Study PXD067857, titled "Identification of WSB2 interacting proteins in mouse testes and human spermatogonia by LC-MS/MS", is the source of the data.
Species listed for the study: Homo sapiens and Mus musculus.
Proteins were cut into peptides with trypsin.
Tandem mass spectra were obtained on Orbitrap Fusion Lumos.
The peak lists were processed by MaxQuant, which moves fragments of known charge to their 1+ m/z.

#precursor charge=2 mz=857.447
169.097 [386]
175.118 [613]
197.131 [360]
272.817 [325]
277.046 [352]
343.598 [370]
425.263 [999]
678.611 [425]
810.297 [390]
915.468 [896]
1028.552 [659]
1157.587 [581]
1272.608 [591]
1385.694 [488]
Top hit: QSLLDELFEVDHIR (0.99)
PTMs: none | Monoisotopic mass: 1712.8733 Da | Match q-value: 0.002 | Protein: Sterol O-acyltransferase 1 (Soat1, Q61263) | Protein's organism: Mus musculus | Order not shown by the fragments: Q1-L3, F8-D11, H12-I13
Fragment ions:
169.097 [386] <?>
175.118 [613] <y1>
197.131 [360] <?>
272.817 [325] <?>
277.046 [352] <?>
343.598 [370] <?>
425.263 [999] <y3>
678.611 [425] <?>
810.297 [390] <?>
915.468 [896] <y7>
1028.552 [659] <y8>
1157.587 [581] <y9>
1272.608 [591] <y10>
1385.694 [488] <y11>